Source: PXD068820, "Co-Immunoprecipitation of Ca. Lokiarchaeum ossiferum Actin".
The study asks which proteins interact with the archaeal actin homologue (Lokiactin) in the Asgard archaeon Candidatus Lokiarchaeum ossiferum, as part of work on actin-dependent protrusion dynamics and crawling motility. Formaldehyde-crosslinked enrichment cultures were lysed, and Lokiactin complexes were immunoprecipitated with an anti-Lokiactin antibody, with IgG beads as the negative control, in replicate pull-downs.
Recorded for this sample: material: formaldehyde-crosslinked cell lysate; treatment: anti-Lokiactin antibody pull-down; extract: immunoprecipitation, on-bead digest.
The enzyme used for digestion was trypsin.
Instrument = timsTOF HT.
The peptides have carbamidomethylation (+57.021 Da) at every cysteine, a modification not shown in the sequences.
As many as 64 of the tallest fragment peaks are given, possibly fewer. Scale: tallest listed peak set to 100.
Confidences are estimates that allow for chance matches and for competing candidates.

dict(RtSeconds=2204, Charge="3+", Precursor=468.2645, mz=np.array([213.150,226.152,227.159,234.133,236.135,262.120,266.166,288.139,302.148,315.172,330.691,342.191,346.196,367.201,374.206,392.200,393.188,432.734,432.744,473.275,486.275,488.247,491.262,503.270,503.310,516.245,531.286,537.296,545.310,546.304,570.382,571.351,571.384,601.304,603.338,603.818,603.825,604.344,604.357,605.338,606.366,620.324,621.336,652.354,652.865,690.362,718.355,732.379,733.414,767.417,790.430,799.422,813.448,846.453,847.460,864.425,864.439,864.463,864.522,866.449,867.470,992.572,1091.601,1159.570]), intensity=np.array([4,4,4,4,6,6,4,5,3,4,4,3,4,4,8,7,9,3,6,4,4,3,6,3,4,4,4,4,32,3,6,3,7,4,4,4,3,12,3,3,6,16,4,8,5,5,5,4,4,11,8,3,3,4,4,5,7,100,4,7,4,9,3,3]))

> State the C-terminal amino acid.
That is lysine (K).

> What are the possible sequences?
VVDPKPYLVGGMK - 0.99

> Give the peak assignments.
m/z 392.20: y4
m/z 491.26: y5 +V
m/z 604.34: y6 +L
m/z 767.42: y7 +Y
m/z 864.46: y8 +P
m/z 432.73: y8(2+)
m/z 992.57: y9 +K
m/z 545.31: y10(2+) +P
m/z 652.35: y12(2+) +VD
m/z 799.42: b7
m/z 620.32: b12-NH3(2+)
m/z 226.15: PK internal
m/z 374.21: PYL internal
m/z 473.28: PYLV internal

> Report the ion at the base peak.
m/z 864.463 is assigned as y8, that is, the last 8 residues (PYLVGGMK), charge 1+.

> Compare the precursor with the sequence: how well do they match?
With a calculated m/z of 468.2636, the error comes to +1.9 ppm.

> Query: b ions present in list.
b7.

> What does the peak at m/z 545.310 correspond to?
That's y10(2+) at m/z 545.310, in other words the last 10 residues (PKPYLVGGMK), charge 2+.